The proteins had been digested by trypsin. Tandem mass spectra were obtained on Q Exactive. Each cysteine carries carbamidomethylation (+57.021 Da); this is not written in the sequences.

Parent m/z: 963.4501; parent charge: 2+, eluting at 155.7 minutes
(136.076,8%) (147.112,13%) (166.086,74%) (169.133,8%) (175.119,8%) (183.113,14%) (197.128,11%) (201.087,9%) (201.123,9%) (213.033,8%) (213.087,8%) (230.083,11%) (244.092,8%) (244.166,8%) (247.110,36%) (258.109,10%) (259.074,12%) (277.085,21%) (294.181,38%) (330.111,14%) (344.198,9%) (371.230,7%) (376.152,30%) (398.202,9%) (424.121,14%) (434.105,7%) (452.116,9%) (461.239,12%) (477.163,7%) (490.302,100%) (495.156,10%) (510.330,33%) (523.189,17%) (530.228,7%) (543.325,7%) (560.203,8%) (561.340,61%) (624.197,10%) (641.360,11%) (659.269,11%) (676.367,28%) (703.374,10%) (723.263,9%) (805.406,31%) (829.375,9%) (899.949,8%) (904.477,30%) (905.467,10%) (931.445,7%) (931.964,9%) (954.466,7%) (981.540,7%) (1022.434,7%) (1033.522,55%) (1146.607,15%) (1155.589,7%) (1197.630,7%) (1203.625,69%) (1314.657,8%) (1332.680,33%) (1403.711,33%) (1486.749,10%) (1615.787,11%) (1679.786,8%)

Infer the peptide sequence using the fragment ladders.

Precursor neutral mass is 1924.886 Da (m/z 963.4501, charge state 2+).

The y ladder begins at 19.018 (water plus a proton) and is read from the C-terminus:
y1 147.112: +128.094 = K
y2 294.181: +147.069 = F
y4 490.302: +196.121 = a gap consistent with P + V
y5 561.340: +71.038 = A
y6 676.367: +115.027 = D
y7 805.406: +129.039 = E
y8 904.477: +99.071 = V
y9 1033.522: +129.045 = E
y10 1146.607: +113.085 = L/I
y11 1203.625: +57.018 = G
y12 1332.680: +129.055 = E
y13 1403.711: +71.031 = A
y15 1679.786: +276.075 = a gap consistent with E + M(+15.99)
How far from the last y ion to MH+? 246.11 = a gap consistent with M(+15.99) + V

The b-ion series, read from the N-terminus, with a start of 1.007 (one proton):
b2 247.110: +246.103 = a gap consistent with M(+15.99) + V
b3 376.152: +129.042 = E
b4 523.189: +147.037 = M(+15.99)
b6 723.263: +200.074 = a gap consistent with A + E

Combined: [gap 246.103]EM(+15.99)AEGLEVEDA[gap 196.121]FK. These steps give only the mass of each gap. Mass does not tell L from I, so L stands for either.

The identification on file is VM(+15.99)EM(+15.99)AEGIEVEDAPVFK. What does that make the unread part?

- VM(+15.99): calculated 246.104, observed 246.103
- PV: calculated 196.121, observed 196.121
The whole peptide comes to 1924.880 Da, against 1924.886 measured.

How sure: almost certain, 99%
Identified fragments: 147.112 [y1] | 169.133 [internal-PV-CO] | 183.113 [b2-CH4SO] | 197.128 [internal-PV] | 201.087 [internal-AE] | 247.110 [b2] | 258.109 [internal-AEG] | 259.074 [internal-M(+15.99)E-H2O] | 277.085 [internal-M(+15.99)E] | 294.181 [y2] | 344.198 [internal-PVF] | 376.152 [b3] | 424.121 [internal-M(+15.99)EM(+15.99)] | 477.163 [internal-EM(+15.99)AE] | 490.302 [y4] | 495.156 [internal-M(+15.99)EM(+15.99)A] | 523.189 [b4] | 530.228 [b5-CH4SO] | 561.340 [y5] | 659.269 [b6-CH4SO] | 676.367 [y6] | 723.263 [b6] | 805.406 [y7] | 829.375 [b8-CH4SO] | 904.477 [y8] | 931.445 [p-CH4SO^2+] | 1033.522 [y9] | 1146.607 [y10] | 1203.625 [y11] | 1314.657 [y12-H2O] | 1332.680 [y12] | 1403.711 [y13] | 1486.749 [y14-CH4SO] | 1615.787 [y15-CH4SO] | 1679.786 [y15]